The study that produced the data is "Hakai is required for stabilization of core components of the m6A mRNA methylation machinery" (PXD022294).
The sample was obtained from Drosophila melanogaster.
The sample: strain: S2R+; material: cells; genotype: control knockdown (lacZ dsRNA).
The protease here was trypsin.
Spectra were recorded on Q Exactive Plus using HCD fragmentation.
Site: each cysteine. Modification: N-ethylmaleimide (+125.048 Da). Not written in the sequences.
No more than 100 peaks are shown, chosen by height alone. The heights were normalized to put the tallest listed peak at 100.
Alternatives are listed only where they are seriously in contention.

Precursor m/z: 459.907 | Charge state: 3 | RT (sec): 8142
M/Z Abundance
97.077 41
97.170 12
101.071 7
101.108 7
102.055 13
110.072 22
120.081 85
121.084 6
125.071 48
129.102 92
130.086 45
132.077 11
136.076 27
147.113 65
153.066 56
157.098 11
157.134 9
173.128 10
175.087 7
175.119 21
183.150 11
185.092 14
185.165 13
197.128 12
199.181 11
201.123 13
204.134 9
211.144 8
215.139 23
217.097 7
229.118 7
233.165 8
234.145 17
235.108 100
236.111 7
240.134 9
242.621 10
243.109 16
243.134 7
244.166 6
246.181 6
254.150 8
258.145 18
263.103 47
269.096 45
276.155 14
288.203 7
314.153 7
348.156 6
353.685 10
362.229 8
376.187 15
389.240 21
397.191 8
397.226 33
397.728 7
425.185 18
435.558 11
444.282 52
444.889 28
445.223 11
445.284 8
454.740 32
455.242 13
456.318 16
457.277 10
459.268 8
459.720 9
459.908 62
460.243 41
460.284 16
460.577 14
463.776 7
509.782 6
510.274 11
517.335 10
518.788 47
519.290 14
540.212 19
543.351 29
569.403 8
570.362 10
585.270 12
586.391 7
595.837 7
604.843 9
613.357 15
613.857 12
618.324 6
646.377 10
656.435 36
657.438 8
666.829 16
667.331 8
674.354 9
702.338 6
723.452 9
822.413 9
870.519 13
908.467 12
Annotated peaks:
* 147.11 = y(1) +K
* 276.16 = y(2) +E
* 389.24 = y(3) +L
* 517.34 = y(4) +K
* 646.38 = y(5) +E
* 397.23 = y(6)^2 +F
* 908.47 = y(7) +D
* 454.74 = y(7)^2
* 518.79 = y(8)^2 +K
* 585.27 = b(4)
* 129.10 = y(1)-H2O
* 130.09 = y(1)-NH3
* 258.15 = y(2)-H2O
* 509.78 = y(8)-H2O^2
* 510.27 = y(8)-NH3^2
* 314.15 = a(2)
* 459.91 = p^3
* 101.11 = K immonium
* 102.06 = E immonium
* 120.08 = F immonium
* 121.08 = F immonium 13C
* 397.73 = y(6)^2 13C
* 455.24 = y(7)^2 13C
* 460.24 = p^3 13C
* 460.58 = p^3 13C2
* 519.29 = y(8)^2 13C
Candidates, best first:
- CLKDFEKLEK, probability 99%
Modified residues: only the fixed ones
Chemical formula: C62H100N14O19S
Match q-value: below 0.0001
Order not fixed by the main ion series: C1-L2